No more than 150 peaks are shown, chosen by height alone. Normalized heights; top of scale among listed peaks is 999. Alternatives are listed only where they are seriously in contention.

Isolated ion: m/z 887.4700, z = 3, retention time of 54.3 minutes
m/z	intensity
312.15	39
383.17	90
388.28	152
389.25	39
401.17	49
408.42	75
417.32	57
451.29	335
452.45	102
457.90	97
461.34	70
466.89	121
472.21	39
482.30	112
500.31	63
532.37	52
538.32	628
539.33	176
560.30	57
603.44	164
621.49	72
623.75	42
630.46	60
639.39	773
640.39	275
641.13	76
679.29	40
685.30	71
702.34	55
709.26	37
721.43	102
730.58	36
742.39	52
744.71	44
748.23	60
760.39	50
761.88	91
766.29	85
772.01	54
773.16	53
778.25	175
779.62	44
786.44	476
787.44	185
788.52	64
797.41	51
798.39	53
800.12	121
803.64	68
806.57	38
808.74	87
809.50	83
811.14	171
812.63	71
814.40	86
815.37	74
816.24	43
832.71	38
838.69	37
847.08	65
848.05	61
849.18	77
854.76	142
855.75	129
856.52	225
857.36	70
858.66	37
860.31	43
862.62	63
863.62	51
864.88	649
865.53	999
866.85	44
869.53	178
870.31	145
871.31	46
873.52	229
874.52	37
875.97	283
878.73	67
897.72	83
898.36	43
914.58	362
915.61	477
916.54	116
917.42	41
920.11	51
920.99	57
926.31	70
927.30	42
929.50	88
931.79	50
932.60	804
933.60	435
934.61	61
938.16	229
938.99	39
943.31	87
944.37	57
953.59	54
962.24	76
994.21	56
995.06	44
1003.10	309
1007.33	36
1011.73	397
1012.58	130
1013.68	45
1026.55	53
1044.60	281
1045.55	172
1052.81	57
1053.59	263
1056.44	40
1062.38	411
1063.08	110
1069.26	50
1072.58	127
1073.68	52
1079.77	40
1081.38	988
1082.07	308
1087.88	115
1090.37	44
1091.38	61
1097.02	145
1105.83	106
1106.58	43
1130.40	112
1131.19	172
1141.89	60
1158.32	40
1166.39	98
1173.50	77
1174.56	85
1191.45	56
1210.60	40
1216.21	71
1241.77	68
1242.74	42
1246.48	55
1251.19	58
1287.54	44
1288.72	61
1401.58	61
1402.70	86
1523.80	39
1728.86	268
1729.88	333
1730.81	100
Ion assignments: 312.15 -> b3-H2O+ | 383.17 -> b4-H2O+ | 401.17 -> b4+ | 451.29 -> y1+ | 452.45 -> y1+ isotope | 466.89 -> b6++ | 482.30 -> b5-H2O+ | 500.31 -> b5+ | 538.32 -> y2+ | 539.33 -> y2+ isotope | 630.46 -> b9++ | 639.39 -> y3+ | 640.39 -> y3+ isotope | 721.43 -> y13+++ | 766.29 -> y10++ | 786.44 -> y4+ | 787.44 -> y4+ isotope | 800.12 -> b12-H2O++ | 808.74 -> b12++ | 811.14 -> y16+++ | 864.88 -> y12++ | 873.52 -> b13++ | 914.58 -> b6-H2O+ | 915.61 -> y5+ | 916.54 -> y5+ isotope | 932.60 -> b6+ | 933.60 -> b6+ isotope | 938.16 -> b14++ | 1011.73 -> b15++ | 1026.55 -> y6-H2O+ | 1044.60 -> y6+ | 1045.55 -> y6+ isotope | 1062.38 -> b16++ | 1081.38 -> y13++ | 1097.02 -> b17-NH3++ or b17-H2O++ | 1105.83 -> b17++ | 1166.39 -> y15++ | 1728.86 -> y12+ | 1729.88 -> y12+ isotope
Possible identities:
* ETVAVK[TMTpro]PTENNEEEFTSK[TMTpro] (prob. 0.99)
Precursor mass error: +1.6 ppm
Share of listed intensity explained: 53%
Protein's organism: Homo sapiens
Neutral mass: 2659.388 Da
Stretches of unproven order: E1-T2, P7-T8, N10-E12

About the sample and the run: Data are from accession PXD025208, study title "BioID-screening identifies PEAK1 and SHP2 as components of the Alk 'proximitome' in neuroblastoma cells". Biological source: Homo sapiens. The study used BioID proximity labelling to identify proteins near the receptor tyrosine kinase ALK in neuroblastoma cells. Cells expressing inducible ALK-BirA* fusions were stimulated with ALKAL ligands with or without the ALK inhibitor lorlatinib. Biotinylated proteins were pulled down and quantified by TMT multiplexing. Recorded for this sample: strain: neuroblastoma cell line expressing inducible ALK-BirA*; material: cells; extract: streptavidin pull-down of biotinylated proteins. Peptides were generated by digestion with trypsin. Mass spectrometer Orbitrap Fusion Lumos, fragmentation CID. Fragment tolerance: 0.5 m/z.